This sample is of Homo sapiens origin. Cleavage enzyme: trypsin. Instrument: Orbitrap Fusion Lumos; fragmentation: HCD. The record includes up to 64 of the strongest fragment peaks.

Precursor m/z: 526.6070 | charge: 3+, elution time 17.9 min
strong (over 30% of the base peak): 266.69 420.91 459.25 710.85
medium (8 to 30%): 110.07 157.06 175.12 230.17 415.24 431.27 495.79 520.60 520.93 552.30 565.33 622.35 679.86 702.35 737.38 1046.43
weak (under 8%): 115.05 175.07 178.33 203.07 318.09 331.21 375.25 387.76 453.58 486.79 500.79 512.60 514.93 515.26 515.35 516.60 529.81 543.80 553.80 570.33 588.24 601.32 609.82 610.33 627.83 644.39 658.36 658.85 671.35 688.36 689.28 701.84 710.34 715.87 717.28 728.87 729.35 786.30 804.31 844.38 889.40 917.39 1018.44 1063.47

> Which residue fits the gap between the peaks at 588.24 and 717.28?
The gap equals 129.04 and corresponds to glutamate (E), which has a residue mass of 129.04.

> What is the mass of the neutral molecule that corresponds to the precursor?
The calculation (m/z − 1.00728) × 3 returns 1576.799 Da.

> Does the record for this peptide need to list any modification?
Yes, it has a TMT 6/10/11-plex tag on K10.

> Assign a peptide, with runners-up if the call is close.
SDDNRESLEK(tmt)R (99%)

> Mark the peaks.
175.07 [a2] | 175.12 [y1] | 203.07 [b2] | 230.17 [cleaved tag] | 266.69 [y2 2+] | 318.09 [b3] | 331.21 [y3 2+] | 387.76 [y4 2+] | 420.91 [y8 3+] | 431.27 [y5 2+] | 459.25 [y9 3+] | 486.79 [y6-H2O 2+] | 495.79 [y6 2+] | 515.35 [y2-NH3] | 520.60 [prec-H2O 3+] | 520.93 [prec-NH3 3+] | 565.33 [y7-NH3 2+] | 588.24 [b5] | 622.35 [y8-NH3 2+] | 644.39 [y3-NH3] | 679.86 [y9-NH3 2+] | 689.28 [a6] | 702.35 [b10 2+] | 717.28 [b6] | 737.38 [y10-NH3 2+] | 786.30 [b7-H2O] | 804.31 [b7] | 889.40 [a8] | 917.39 [b8] | 1018.44 [a9] | 1046.43 [b9]